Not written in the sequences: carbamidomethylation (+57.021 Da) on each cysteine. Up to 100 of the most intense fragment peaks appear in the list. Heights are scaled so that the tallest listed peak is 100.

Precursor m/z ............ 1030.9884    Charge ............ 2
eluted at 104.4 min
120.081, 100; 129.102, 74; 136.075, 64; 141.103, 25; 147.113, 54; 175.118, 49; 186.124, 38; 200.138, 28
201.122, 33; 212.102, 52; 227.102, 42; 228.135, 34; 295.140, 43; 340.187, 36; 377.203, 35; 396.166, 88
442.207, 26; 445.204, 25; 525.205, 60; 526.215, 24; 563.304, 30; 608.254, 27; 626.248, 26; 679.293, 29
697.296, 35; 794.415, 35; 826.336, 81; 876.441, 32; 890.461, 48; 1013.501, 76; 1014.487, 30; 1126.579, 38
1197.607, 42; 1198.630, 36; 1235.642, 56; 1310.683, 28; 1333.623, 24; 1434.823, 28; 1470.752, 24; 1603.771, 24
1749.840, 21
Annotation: 147.113 [y1 +K]; 377.203 [y3 +TE]; 563.304 [y5 +SV]; 1235.642 [y11]; 396.166 [b3 +Q[-17.0265]FH]; 525.205 [b4 +E]; 697.296 [b6 +TA]; 826.336 [b7 +E]; 129.102 [y1-18]; 340.187 [int EPI]; 120.081 [Imm-F]
Putative IDs: {"Q[-17.0265]FHETAEPISDFLSVTEK": "about even"}
Observed mass: 2059.962 Da

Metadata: In terms of species, the sample is from Rattus norvegicus. The sample was digested using trypsin. Recorded on Q Exactive.